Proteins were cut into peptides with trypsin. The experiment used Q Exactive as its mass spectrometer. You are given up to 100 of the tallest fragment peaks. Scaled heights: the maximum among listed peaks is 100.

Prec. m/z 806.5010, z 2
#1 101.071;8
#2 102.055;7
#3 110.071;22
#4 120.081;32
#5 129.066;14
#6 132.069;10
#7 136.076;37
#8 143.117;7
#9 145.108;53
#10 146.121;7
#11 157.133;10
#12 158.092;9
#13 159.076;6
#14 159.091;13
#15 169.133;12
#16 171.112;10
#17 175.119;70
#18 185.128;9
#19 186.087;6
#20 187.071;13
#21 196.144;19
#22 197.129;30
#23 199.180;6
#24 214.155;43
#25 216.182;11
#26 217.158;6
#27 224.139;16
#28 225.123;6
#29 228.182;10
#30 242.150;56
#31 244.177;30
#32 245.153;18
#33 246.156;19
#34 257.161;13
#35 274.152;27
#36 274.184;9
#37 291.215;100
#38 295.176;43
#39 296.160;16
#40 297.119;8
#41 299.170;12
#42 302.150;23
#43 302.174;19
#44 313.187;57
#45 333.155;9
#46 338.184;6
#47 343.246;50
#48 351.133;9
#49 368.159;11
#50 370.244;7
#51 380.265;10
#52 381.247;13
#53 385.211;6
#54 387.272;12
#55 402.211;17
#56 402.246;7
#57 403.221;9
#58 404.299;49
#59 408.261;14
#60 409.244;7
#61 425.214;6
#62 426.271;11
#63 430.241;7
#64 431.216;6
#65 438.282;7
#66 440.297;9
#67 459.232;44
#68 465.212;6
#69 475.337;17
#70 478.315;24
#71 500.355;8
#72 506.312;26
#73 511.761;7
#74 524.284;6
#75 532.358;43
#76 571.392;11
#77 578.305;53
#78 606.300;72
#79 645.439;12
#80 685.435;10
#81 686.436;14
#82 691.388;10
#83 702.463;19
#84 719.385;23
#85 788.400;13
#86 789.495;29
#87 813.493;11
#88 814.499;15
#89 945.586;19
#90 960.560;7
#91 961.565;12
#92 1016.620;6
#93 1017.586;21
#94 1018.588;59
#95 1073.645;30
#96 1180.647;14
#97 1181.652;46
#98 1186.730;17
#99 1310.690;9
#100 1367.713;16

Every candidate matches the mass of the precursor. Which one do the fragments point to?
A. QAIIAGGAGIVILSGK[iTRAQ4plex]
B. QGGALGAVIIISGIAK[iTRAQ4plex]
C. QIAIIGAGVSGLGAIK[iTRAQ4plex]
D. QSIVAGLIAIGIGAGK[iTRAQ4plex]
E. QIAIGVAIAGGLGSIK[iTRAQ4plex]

Candidate C: QIAIIGAGVSGLGAIK[iTRAQ4plex]. Count the b and y ions that match: 4 for A, 5 for B, 14 for C, 1 for D and 6 for E.

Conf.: 99%
Explained peaks: {"a1": 101.07, "intact tag": 145.11, "int. GAG": 186.09, "a2": 214.16, "b2-H2O": 224.14, "b2-NH3": 225.12, "b2": 242.15, "y1": 291.22, "b3-H2O": 295.18, "b3-NH3": 296.16, "int. IGAG": 299.17, "b3": 313.19, "y2-NH3": 387.27, "y2": 404.30, "b4-H2O": 408.26, "b4-NH3": 409.24, "b4": 426.27, "y3": 475.34, "y4": 532.36, "y5": 645.44, "y6-NH3": 685.44, "y6": 702.46, "y7": 789.50, "y9": 945.59, "y10": 1016.62, "y11": 1073.65, "y12": 1186.73}